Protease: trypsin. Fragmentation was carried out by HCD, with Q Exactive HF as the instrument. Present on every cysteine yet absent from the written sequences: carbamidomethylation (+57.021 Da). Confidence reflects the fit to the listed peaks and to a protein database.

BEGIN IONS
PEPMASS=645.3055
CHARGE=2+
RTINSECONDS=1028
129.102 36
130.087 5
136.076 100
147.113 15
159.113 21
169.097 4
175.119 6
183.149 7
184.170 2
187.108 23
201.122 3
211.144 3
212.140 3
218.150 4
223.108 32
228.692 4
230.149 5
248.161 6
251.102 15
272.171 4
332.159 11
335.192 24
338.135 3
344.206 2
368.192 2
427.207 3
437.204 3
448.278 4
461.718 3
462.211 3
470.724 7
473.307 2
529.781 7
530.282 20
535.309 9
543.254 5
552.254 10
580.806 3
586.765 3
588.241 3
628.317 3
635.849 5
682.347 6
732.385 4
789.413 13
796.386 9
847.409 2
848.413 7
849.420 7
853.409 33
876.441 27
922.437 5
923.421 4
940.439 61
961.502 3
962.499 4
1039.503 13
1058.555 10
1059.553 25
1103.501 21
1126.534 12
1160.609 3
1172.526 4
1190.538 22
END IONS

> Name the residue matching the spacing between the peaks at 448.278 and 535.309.
A residue mass of 87.032, that of serine (S), matches the observed gap of 87.031.

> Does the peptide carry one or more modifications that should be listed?
Yes, list oxidation on M7.

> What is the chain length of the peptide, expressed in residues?
12 residues long.

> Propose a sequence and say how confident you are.
VSYSGNM(+15.99)SISTK - 0.99

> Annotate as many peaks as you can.
129.10: y1-H2O
130.09: y1-NH3
136.08: imm. Y
147.11: y1
159.11: a2
169.10: b2-H2O
187.11: b2
201.12: internal-SI
223.11: internal-SY-CO
230.15: y2-H2O
248.16: y2
251.10: internal-SY
332.16: b3-H2O
335.19: y3
338.14: internal-SYS
427.21: y8²⁺
437.20: b4
448.28: y4
461.72: y9-H2O²⁺
462.21: y9-NH3²⁺
470.72: y9²⁺
535.31: y5
543.25: y10-H2O²⁺
552.25: y10²⁺
586.77: y11-H2O²⁺
682.35: y6
732.39: y7-CH4SO
789.41: y8-CH4SO
796.39: y7
853.41: y8
876.44: y9-CH4SO
922.44: y9-H2O
923.42: y9-NH3
940.44: y9
1039.50: y10-CH4SO
1103.50: y10
1126.53: y11-CH4SO
1172.53: y11-H2O
1190.54: y11

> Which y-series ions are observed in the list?
y1, y2, y3, y4, y5, y6, y7, y8, y9, y10 and y11.

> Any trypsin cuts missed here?
None were missed.

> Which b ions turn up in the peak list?
b2 and b4.